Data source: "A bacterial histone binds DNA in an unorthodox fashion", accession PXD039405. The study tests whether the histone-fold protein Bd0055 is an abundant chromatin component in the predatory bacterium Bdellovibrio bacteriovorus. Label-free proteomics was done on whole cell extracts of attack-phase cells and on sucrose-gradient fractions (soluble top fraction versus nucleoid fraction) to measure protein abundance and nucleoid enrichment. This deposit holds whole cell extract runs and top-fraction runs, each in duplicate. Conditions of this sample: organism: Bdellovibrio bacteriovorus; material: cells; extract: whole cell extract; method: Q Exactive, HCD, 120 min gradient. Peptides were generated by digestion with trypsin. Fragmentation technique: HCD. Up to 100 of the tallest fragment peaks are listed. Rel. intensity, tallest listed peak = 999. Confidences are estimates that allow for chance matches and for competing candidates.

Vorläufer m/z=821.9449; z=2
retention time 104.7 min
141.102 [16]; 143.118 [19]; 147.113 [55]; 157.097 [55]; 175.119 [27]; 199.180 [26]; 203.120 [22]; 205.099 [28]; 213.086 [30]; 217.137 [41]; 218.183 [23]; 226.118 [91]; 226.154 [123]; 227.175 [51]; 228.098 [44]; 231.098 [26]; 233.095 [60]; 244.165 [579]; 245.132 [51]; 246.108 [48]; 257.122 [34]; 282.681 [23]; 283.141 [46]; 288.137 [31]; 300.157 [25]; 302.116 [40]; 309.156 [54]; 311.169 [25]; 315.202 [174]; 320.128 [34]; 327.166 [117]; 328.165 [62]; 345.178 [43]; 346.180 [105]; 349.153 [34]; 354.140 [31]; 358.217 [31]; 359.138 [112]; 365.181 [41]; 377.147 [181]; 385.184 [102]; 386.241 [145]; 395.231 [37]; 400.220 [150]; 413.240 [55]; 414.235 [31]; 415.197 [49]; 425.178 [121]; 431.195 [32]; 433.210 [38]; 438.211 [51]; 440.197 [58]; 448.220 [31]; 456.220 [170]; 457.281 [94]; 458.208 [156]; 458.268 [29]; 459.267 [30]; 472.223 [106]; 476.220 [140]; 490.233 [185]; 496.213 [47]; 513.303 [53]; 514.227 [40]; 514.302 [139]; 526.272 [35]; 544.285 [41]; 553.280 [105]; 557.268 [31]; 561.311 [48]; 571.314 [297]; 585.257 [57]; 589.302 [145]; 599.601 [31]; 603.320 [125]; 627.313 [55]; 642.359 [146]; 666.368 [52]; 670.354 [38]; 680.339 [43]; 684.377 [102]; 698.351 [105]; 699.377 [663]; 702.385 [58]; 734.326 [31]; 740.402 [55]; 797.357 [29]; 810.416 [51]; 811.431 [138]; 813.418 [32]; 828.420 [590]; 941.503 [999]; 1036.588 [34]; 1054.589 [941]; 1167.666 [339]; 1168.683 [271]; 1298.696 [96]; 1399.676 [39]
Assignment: VGSTMIILEGAGGAAAPK [0.99]
Elemental formula: C71H123N19O23S
Calculated monoisotopic mass: 1641.8760 Da
Mass error: -0.5 ppm
Share of listed intensity explained: 69%
Taxon: Bdellovibrio bacteriovorus
Measured neutral mass: 1641.875 Da
Assigned peaks: 147.113: y1, 157.097: b2, 199.180: internal II-CO, 205.099: internal TM-CO, 217.137: internal MI-CO, 226.118: b3-H2O, 226.154: y2-H2O, 227.175: internal II, 228.098: internal GST-H2O, 233.095: internal TM, 244.165: y2, 245.132: internal MI, 246.108: internal GST, 257.122: internal AGGA, 300.157: internal LEG, 302.116: internal STM-H2O, 311.169: internal AAAP, 315.202: y3, 320.128: internal STM, 327.166: b4-H2O, 345.178: b4, 346.180: internal TMI, 358.217: internal MII, 377.147: internal GSTM, 386.241: y4, 413.240: internal ILEG, 433.210: internal STMI, 448.220: a5, 457.281: y5, 458.208: b5-H2O, 459.267: internal TMII, 476.220: b5, 514.302: y6, 571.314: y7, 589.302: b6, 642.359: y8, 684.377: b7-H2O, 699.377: y9, 702.385: b7, 810.416: y10-H2O, 828.420: y10, 941.503: y11, 1036.588: y12-H2O, 1054.589: y12, 1167.666: y13